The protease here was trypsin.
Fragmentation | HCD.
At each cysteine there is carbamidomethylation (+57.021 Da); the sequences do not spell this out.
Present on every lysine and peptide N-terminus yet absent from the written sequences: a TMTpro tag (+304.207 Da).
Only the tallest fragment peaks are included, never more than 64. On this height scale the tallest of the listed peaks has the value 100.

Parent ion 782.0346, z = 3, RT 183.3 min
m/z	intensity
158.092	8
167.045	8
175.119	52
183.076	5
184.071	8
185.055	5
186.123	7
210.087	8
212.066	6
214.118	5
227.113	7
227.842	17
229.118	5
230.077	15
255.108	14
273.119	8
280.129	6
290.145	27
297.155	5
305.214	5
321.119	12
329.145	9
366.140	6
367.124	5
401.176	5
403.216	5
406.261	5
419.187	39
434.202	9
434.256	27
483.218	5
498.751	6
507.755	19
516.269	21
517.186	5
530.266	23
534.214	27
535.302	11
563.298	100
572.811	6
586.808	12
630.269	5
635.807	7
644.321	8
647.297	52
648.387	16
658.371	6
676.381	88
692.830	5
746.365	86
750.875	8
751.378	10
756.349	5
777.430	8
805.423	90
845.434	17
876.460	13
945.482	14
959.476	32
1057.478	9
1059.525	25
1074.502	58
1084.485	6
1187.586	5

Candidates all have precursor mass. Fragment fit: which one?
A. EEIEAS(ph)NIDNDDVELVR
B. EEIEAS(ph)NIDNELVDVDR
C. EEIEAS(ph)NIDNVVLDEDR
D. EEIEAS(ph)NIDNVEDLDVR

Best fit: C
Compare the matched b and y ions: 10 for A, 11 for B, 15 for C and 11 for D.

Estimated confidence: secure, 99%
Fragment assignments: y1-NH3 (158.092); y1 (175.119); internal NV-CO (186.123); internal NV (214.118); internal ID (229.118); internal DN (230.077); y2-NH3 (273.119); y2 (290.145); whole tag (305.214); internal DNV (329.145); y3-H2O (401.176); a1 (406.261); y3 (419.187); b1 (434.256); y4-NH3 (517.186); y4 (534.214); a2 (535.302); b2 (563.298); y5-NH3 (630.269); y5 (647.297); a3 (648.387); b3-H2O (658.371); b3 (676.381); y6 (746.365); a4 (777.430); b4 (805.423); y7 (845.434); b5 (876.460); b6-H3PO4 (945.482); y8 (959.476); y9-NH3 (1057.478); b7-H3PO4 (1059.525); y9 (1074.502); y10 (1187.586)